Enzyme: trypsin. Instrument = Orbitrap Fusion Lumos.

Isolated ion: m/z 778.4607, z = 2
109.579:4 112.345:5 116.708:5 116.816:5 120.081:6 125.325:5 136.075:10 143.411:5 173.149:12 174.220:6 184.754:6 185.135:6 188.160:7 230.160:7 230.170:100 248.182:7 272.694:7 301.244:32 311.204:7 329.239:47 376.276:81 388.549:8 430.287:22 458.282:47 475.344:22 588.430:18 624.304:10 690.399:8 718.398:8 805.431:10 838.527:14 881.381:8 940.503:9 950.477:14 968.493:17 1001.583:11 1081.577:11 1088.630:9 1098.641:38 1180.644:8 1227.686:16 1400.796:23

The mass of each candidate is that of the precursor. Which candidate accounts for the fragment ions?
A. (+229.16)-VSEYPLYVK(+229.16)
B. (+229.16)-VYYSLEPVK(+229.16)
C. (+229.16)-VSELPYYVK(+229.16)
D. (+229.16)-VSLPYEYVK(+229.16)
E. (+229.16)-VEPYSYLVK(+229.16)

(E)
Totals of matched b and y ions: 7 for A, 6 for B, 6 for C, 6 for D and 14 for E.

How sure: high, 99%
Fragment assignments: 230.17 (intact tag); 376.28 (y1); 458.28 (b2); 329.24 (b1); 1098.64 (y7); 301.24 (a1); 475.34 (y2); 430.29 (a2); 588.43 (y3); 968.49 (b6); 1227.69 (y8); 838.53 (y5); 950.48 (b6-H2O); 1081.58 (b7); 1001.58 (y6); 624.30 (internal PYSYL); 136.08 (Imm-Y); 805.43 (b5); 940.50 (a6); 690.40 (a4); 1180.64 (b8); 718.40 (b4)